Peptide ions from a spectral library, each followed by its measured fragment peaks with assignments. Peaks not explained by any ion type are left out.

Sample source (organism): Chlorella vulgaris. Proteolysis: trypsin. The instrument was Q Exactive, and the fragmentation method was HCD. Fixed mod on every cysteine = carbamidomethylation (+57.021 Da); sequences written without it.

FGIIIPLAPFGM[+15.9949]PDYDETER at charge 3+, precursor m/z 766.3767
102.055	62	imm E
120.081	833	imm F
136.076	204	imm Y
158.091	52	y1-NH3
175.119	326	y1
205.097	186	b2
282.181	368	internal PLA
284.195	171	internal GII
302.148	321	internal PFG
318.181	654	b3
395.267	53	internal IPLA
403.267	278	a4
431.263	401	b4
449.184	301	internal PFGM[+15.9949]
512.714	196	y8 2+
516.350	43	a5
534.253	176	y4
544.349	63	b5
649.279	83	y5
661.267	48	internal PFGM[+15.9949]PD
704.800	79	y12-CH4SO 2+
736.799	195	y12 2+
772.319	44	y13 2+
812.341	330	y6
927.359	225	y7
1024.418	999	y8
1228.468	71	y10
1472.578	68	y12
Assignment confidence: 0.99

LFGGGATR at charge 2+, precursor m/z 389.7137
112.087	14	imm R-NH3
115.050	11	internal GG
120.081	718	imm F
158.092	24	y1-NH3
172.071	19	internal GGG
175.119	76	y1
177.102	10	internal FG-CO
205.098	23	internal FG
233.164	420	a2
243.107	20	internal GGGA
259.139	50	y2-NH3
261.160	53	b2
276.166	14	y2
330.177	11	y3-NH3
333.171	13	y7 2+
404.225	25	y4
461.246	78	y5
500.256	13	y6-H2O
501.242	46	y6-NH3
518.267	999	y6
648.310	16	y7-NH3
665.335	315	y7
Assignment confidence: 0.99

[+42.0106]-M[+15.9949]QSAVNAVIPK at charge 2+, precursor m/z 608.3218
101.071	406	imm Q
129.102	471	y1-H2O
130.086	199	y1-NH3
147.113	286	y1
162.059	105	a1
190.053	909	b1
226.155	161	y2-H2O
240.135	85	internal SAV-H2O
244.165	999	y2
258.145	65	internal SAV
285.158	192	internal AVN
318.112	129	b2
356.191	152	internal AVNA
357.248	154	y3
387.133	98	b3-H2O
398.241	65	internal NAVI
405.145	67	b3
458.169	154	b4-H2O
504.799	72	y10-H2O 2+
740.466	79	y7
760.334	98	b7
898.529	88	y9
Assignment confidence: 0.99

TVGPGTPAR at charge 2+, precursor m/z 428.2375
158.092	38	y1-NH3
173.129	999	a2
175.119	286	y1
183.113	86	b2-H2O
201.123	230	b2
212.103	39	internal GPG
240.134	21	b3-H2O
258.145	19	b3
290.663	49	y6-H2O 2+
299.669	120	y6 2+
313.153	24	internal GPGT
319.174	20	y7-H2O 2+
326.181	63	y3-NH3
328.180	39	y7 2+
343.209	145	y3
444.255	52	y4
483.264	24	y5-H2O
501.279	168	y5
598.332	84	y6
637.346	20	y7-H2O
655.352	646	y7
Assignment confidence: 0.99

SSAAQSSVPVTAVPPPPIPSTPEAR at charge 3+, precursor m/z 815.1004
101.071	78	imm Q
102.055	24	imm E
155.081	18	internal TA-H2O
157.061	28	b2-H2O
158.092	51	y1-NH3
159.076	19	internal SA
167.118	65	internal PP-CO
169.133	68	internal VP-CO
173.092	24	internal TA
175.119	105	y1
185.092	46	internal PS
195.113	130	internal PP
197.128	91	internal VP
199.109	17	internal TP
200.103	85	internal AQ
201.124	18	internal VT
212.102	24	internal SAA-H2O
227.103	23	internal PE
228.097	69	b3-H2O
230.113	59	internal SAA
246.108	56	b3
246.156	142	y2
271.140	27	internal AAQ
280.166	127	internal PVT-H2O
298.176	79	internal PVT
308.196	53	internal PPI
317.146	85	b4
369.214	130	internal PVTA
379.195	69	y7 2+
405.252	22	internal PPPI
427.195	25	b5-H2O
445.204	55	b5
468.281	108	internal PVTAV
484.264	17	y9 2+
502.304	27	internal PPPPI
532.237	50	b6
532.790	756	y10 2+
581.316	382	y11 2+
601.261	23	b7-H2O
629.842	999	y12 2+
700.326	155	b8-H2O
718.335	104	b8
757.384	290	y7
797.375	18	b9-H2O
896.442	19	b10-H2O
967.521	195	y9
1064.574	380	y10
1086.538	46	b12
1161.627	211	y11
1258.679	533	y12
Assignment confidence: 0.99